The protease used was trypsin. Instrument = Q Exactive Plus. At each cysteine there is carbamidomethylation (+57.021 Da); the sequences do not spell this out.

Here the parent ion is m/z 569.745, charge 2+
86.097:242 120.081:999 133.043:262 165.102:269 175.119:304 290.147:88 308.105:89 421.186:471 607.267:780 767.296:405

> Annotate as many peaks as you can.
175.12 -> y1, 290.15 -> y2, 421.19 -> y3, 607.27 -> y4, 767.30 -> y5, 308.11 -> internal FC, 86.10 -> L/I immonium, 120.08 -> F immonium, 133.04 -> C(cam) immonium

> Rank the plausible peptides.
(pyro)-QLFCWMDR
ID confidence: very strong, 99%

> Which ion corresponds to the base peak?
The peak at m/z 120.081 is assigned to F immonium, which represents the immonium ion of phenylalanine.